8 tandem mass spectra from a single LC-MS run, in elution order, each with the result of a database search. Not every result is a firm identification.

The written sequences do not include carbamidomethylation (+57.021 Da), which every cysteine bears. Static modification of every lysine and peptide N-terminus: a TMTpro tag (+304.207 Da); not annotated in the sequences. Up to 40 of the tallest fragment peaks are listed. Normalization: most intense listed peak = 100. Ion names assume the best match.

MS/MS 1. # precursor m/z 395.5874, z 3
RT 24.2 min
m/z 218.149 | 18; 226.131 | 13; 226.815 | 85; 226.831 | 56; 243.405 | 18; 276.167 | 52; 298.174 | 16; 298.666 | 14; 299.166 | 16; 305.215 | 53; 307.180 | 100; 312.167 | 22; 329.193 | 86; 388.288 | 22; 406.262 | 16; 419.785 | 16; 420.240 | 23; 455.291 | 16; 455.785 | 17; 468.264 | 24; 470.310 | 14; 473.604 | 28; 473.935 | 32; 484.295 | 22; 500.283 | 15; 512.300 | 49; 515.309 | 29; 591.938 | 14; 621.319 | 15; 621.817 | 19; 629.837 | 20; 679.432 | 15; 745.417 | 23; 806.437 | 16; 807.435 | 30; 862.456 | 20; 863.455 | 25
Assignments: none
Peptide matches: unassigned

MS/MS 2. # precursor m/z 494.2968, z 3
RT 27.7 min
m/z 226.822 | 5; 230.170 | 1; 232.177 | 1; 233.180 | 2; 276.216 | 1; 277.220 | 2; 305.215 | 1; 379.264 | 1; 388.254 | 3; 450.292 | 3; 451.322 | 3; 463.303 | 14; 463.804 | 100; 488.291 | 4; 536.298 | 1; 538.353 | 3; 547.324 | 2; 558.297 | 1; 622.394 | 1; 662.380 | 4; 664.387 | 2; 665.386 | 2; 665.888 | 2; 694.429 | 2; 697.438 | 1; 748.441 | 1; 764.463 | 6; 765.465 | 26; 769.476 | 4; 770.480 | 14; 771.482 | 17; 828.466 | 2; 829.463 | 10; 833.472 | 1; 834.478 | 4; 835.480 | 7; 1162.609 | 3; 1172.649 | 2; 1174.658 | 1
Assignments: none
Peptide matches: unknown

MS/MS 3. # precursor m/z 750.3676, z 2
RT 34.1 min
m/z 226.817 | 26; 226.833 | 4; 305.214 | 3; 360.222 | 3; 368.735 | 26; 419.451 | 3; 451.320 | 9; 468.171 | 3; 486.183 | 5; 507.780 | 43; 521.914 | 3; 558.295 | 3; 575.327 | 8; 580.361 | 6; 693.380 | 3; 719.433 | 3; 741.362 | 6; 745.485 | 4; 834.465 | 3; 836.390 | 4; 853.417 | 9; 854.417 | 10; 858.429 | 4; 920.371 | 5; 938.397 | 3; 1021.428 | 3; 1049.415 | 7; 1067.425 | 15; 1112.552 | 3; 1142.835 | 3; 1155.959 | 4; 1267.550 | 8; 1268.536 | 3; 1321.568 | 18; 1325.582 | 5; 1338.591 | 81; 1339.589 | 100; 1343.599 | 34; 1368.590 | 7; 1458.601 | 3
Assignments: none
Peptide matches: unidentified

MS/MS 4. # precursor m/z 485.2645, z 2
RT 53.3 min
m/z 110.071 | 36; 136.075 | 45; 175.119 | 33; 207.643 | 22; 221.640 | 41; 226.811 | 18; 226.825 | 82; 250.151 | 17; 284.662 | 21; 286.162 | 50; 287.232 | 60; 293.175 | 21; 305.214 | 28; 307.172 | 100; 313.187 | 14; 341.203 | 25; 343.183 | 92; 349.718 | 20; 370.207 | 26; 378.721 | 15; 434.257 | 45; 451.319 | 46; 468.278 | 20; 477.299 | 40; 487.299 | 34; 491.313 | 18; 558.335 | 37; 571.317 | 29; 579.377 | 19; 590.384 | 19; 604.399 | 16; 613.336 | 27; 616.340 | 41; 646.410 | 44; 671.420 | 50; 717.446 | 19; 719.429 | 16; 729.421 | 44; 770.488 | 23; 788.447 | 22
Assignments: none
Peptide matches: unassigned

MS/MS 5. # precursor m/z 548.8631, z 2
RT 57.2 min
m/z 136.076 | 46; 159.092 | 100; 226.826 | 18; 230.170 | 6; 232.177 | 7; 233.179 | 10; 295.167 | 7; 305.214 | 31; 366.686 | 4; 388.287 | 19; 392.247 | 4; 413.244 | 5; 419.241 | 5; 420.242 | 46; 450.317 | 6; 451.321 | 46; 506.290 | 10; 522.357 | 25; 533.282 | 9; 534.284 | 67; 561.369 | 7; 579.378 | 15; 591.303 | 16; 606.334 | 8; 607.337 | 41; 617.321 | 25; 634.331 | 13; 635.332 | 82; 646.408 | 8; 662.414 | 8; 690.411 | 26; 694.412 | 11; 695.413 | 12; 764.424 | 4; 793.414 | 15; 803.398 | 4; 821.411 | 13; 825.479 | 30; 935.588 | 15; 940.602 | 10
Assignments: none
Peptide matches: no confident match

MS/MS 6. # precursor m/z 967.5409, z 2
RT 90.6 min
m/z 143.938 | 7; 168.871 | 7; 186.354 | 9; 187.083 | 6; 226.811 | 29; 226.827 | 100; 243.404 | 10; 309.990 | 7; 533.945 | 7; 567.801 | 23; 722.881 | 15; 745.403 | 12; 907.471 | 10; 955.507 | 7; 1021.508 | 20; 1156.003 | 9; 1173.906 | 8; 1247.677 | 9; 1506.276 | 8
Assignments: none
Peptide matches: no reliable match

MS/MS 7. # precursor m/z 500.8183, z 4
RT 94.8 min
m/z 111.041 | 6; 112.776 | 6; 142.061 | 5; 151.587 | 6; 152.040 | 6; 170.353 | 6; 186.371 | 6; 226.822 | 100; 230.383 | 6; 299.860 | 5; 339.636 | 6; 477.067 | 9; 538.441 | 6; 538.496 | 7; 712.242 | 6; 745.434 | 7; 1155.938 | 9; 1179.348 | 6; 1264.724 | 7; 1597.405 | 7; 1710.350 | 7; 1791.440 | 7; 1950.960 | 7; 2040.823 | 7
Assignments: none
Peptide matches: unknown

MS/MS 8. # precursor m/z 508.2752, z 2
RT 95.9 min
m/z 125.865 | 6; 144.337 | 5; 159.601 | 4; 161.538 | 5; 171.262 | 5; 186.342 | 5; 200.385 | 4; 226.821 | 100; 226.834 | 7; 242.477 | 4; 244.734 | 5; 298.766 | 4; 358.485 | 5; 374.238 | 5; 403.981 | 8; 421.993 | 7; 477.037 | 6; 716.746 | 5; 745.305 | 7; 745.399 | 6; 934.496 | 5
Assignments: none
Peptide matches: no confident match

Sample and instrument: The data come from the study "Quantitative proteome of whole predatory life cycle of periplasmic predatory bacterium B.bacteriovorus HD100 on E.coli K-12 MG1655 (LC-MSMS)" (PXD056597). Sampled organism(s): Bdellovibrio bacteriovorus HD100. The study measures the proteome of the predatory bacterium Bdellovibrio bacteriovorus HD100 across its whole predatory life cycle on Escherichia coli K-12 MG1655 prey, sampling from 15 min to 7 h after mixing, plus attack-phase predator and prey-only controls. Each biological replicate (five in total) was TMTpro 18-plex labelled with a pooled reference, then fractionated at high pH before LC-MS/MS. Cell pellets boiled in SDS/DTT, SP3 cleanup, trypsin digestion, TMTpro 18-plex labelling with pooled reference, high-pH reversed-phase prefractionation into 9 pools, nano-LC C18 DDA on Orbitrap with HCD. Recorded for this sample: strain: HD100 and K-12 MG1655; material: cell pellet; genotype: wild type; medium: Ca/HEPES buffer. Proteolysis: trypsin. Instrument: Orbitrap Fusion Lumos.